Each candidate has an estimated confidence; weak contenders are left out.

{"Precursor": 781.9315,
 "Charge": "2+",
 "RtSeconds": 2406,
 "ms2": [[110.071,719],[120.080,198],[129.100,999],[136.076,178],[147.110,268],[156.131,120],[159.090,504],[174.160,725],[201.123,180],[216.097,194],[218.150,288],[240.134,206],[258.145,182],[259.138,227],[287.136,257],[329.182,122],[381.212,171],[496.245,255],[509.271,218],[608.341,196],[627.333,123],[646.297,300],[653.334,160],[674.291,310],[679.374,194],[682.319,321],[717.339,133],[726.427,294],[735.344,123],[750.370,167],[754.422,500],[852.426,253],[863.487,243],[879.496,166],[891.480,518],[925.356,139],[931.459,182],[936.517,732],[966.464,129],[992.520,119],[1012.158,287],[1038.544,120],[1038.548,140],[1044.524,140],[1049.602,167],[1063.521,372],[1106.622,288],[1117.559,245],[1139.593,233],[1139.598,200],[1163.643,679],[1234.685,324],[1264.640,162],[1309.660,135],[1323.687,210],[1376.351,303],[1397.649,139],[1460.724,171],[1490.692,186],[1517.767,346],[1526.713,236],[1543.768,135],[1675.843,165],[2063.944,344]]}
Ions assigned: 147.110 y1, 218.150 y2, 381.212 y3, 509.271 y4, 608.341 y5, 679.374 y6, 879.496 y8, 936.517 y9, 1049.602 y10, 1106.622 y11, 1163.643 y12, 1234.685 y13, 201.123 b2, 258.145 b3, 329.182 b4, 240.134 b3-18, 216.097 internal SGA, 287.136 internal SGAA, 136.076 imm(Y)
ID: ISGAAGGLGSLAVQYAK
Estimated probability: 0.99
Could also be: none found
Modifications: none
Theoretical neutral mass: 1561.8464 Da
Error: +1.3 ppm
Share of listed intensity explained: 29%
Cleavages seen: 14 of 16
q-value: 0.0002
Precursor neutral mass: 1561.848 Da
Cleavage: one end was not made by the enzyme

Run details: The enzyme used for digestion was trypsin.